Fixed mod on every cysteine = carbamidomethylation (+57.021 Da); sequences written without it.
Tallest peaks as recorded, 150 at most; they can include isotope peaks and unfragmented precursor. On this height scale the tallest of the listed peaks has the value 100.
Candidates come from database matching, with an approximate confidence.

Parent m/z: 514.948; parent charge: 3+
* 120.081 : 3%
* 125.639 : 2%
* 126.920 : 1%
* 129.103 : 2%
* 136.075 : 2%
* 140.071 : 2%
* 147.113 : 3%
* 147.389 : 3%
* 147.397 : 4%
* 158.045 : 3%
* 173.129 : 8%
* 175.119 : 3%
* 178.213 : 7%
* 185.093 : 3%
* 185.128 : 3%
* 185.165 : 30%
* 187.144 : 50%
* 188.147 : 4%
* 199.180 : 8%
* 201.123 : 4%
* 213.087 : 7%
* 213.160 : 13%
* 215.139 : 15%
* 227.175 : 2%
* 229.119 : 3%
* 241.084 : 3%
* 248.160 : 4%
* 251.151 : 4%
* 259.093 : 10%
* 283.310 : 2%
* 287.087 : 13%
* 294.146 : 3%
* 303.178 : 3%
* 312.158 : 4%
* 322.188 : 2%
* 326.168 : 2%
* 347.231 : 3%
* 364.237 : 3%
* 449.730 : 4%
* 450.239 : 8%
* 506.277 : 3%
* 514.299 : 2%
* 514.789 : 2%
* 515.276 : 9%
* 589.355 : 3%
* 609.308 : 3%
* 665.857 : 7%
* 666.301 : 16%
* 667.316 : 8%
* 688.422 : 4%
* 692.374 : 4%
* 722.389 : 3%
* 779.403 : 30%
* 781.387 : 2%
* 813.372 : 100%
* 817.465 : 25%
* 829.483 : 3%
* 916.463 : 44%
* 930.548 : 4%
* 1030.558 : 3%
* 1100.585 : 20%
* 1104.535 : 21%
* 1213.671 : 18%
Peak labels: y1 +R = 175.119 | y3 +GA = 303.178 | y6 +ELF = 692.374 | y7 +S = 779.403 | y8 +H = 916.463 | y10 +AL = 1100.585 | y11 +L = 1213.671 | y8-H2O++ = 449.730 | y9-H2O++ = 506.277 | b2-H2O = 213.087 | b3-H2O = 312.158 | ALH internal = 322.188 | immonium F = 120.081
What it could be:
* ETVLALHSELFGAR [0.99]
Backbone bonds with an ion: 7 of 13 | Measured neutral mass: 1541.822 Da

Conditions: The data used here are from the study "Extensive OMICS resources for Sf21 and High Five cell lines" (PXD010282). Organisms in this study: Spodoptera frugiperda and Trichoplusia ni. Sample conditions: strain: High Five; material: cells; extract: tryptic peptides, high pH reversed-phase prefractionated; method: MaxQuant Andromeda peak list, HCD FTMS. Enzyme: trypsin. The software merged each recognised isotope cluster into one peak at charge 1.